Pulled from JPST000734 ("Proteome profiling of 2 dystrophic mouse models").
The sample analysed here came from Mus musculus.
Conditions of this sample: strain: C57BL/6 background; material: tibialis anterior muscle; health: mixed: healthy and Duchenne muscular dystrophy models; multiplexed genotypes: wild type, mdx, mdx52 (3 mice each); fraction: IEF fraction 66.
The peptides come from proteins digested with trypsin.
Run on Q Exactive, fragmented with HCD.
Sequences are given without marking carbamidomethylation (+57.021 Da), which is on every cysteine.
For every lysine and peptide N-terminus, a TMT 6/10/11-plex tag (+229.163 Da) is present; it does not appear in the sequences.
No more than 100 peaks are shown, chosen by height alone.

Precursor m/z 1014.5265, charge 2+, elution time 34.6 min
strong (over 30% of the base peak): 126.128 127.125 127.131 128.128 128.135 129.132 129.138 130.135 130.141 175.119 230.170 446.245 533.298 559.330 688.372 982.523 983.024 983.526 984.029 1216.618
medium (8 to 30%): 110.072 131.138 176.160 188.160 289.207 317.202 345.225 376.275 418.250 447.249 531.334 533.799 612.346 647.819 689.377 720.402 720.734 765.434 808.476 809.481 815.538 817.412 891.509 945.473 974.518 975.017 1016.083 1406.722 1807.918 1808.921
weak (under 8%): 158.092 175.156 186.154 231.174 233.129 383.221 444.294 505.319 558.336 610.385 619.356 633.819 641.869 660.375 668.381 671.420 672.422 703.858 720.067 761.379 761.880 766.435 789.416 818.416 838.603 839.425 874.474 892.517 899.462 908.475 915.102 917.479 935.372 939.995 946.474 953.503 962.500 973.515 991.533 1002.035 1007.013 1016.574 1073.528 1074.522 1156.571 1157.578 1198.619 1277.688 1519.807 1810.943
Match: SELEEQQM(ox)HLNVGLR, 99%
Mods: oxidation on M8 | Molecular formula: C82[13C]4H143N24[15N]O29S | Intensity explained: 71% | Cleavages seen: 13 of 14 | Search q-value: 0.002 | From protein: Cytoplasmic dynein 1 heavy chain 1 (Dync1h1, Q9JHU4) | Species: Mus musculus
Peak annotations: imm. H (110.072) | tag reporter (126.128) | tag reporter (127.125) | tag reporter (127.131) | tag reporter (128.128) | tag reporter (128.135) | tag reporter (129.132) | tag reporter (129.138) | tag reporter (130.135) | tag reporter (130.141) | tag reporter (131.138) | y1-NH3 (158.092) | y1 (175.119) | intact tag (230.170) | intact tag 13C (231.174) | a1 (289.207) | b1 (317.202) | y3 (345.225) | a2 (418.250) | y4 (444.294) | b2 (446.245) | b2 13C (447.249) | a3 (531.334) | y5 (558.336) | b3 (559.330) | a4 (660.375) | y6 (671.420) | b4 (688.372) | b4 13C (689.377) | a5 (789.416) | y7 (808.476) | y7 13C (809.481) | b5 (817.412) | b5 13C (818.416) | a6 (917.479) | b6 (945.473) | b6 13C (946.474) | parent-CH4SO++ (982.523) | parent-CH4SO++ 13C (983.024) | parent-CH4SO++ 13C2 (983.526) | parent-CH4SO++ 13C3 (984.029) | b7 (1073.528) | b7 13C (1074.522) | b8-CH4SO (1156.571) | b8-CH4SO 13C (1157.578)